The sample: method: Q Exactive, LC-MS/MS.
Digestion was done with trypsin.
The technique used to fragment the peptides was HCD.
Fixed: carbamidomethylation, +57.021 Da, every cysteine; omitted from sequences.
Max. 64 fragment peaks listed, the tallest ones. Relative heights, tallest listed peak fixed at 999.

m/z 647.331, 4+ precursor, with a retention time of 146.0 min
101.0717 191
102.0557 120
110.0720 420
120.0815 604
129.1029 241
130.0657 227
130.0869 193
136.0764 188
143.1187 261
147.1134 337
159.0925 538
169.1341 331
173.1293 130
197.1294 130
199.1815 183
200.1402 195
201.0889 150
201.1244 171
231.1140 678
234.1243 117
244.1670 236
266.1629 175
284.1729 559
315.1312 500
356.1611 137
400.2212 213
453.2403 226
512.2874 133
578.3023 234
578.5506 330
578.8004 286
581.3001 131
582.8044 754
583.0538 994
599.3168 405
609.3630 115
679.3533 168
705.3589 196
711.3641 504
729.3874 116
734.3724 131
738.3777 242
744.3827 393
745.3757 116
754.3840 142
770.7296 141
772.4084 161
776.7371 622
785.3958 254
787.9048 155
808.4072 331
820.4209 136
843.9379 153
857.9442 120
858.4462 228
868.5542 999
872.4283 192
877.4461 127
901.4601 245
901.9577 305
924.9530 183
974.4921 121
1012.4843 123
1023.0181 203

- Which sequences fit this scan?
  1. [-17.0265]-QFPVTRGQDVGRYQVSWSLDHK (near certain)

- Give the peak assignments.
  101.0717 = immonium Q, 110.0720 = immonium H, 120.0815 = immonium F, 129.1029 = y1-H2O, 130.0869 = y1-NH3, 136.0764 = immonium Y, 147.1134 = y1, 159.0925 = immonium W, 169.1341 = internal-PV-CO, 173.1293 = internal-VT-CO, 197.1294 = internal-PV, 201.1244 = internal-VT, 231.1140 = a2, 266.1629 = y2-H2O, 284.1729 = y2, 356.1611 = b3, 512.2874 = y4, 581.3001 = y5-H2O, 582.8044 = y20++++, 583.0538 = y20++++ isotope, 599.3168 = y5, 711.3641 = y18+++, 738.3777 = y12++, 744.3827 = b13++, 776.7371 = y20+++, 785.3958 = y6, 787.9048 = y13++, 808.4072 = b14++, 857.9442 = b15++, 858.4462 = b15++ isotope, 872.4283 = y7, 901.4601 = b16++, 901.9577 = b16++ isotope, 1012.4843 = b9